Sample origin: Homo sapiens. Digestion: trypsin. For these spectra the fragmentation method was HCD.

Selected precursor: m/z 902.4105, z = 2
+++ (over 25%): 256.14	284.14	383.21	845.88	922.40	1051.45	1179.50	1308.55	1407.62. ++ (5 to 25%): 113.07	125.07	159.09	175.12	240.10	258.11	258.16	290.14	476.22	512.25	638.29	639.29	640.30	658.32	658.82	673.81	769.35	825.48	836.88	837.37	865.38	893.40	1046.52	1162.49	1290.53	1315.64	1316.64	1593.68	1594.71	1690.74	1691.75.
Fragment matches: 175.12 is y1 +R | 290.14 is y2 +D | 476.22 is y3 +W | 639.29 is y4 +Y | 865.38 is y6 +PE | 922.40 is y7 +G | 1051.45 is y8 +E | 1179.50 is y9 +Q | 1308.55 is y10 +E | 1407.62 is y11 +V | 1593.68 is y12 +W | 1690.74 is y13 +P | 845.88 is y13(2+) | 1290.53 is y10-18 | 836.88 is y13-18(2+) | 837.37 is y13-17(2+) | 240.10 is int. EQ-18 | 256.14 is int. PW-28 | 258.11 is int. EQ | 284.14 is int. PW | 383.21 is int. PWV | 512.25 is int. PWVE | 640.30 is int. PWVEQ | 769.35 is int. PWVEQE | 159.09 is imm W | 1691.75 is y13+i
Proposed peptide: (+42.01)-APWVEQEGPEYWDR, 90%
Mods: acetylation on the N-terminus
Molecular formula: C83H110N20O26
Theoretical neutral mass: 1802.7900 Da
Matched intensity: 83%
Cleavages seen: 12 of 13
Protein match: HLA class I histocompatibility antigen, C alpha chain (HLA-C, P10321)
Residues: 73-86
Order taken from the database: P9-E10